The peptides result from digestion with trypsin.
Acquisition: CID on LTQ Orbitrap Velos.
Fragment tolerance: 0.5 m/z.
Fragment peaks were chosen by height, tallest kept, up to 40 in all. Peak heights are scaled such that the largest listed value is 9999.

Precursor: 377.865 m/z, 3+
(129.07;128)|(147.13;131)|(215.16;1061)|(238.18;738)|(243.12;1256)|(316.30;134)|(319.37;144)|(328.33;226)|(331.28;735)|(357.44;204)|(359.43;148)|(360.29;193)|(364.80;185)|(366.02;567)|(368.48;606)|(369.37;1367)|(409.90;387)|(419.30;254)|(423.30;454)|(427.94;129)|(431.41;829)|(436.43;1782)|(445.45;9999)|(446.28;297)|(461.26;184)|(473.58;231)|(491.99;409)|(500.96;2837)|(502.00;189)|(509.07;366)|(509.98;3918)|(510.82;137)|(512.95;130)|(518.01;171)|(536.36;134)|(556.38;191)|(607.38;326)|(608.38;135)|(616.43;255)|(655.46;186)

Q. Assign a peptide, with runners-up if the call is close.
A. IEAYVHTGNK
ID confidence: very strong

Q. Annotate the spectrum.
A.
215.16,a2
243.12,b2
328.33,y6^2
357.44,b6^2
409.90,y7^2
419.30,y4
436.43,b8^2 or y8-H2O^2
445.45,y8^2
500.96,y9-H2O^2
509.98,y9^2

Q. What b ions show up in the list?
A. b2 and b6.

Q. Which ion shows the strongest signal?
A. m/z 445.45 corresponds to y8^2, i.e. the last 8 residues (AYVHTGNK), charge 2+.

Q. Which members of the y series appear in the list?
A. y4, y6, y7, y8 and y9.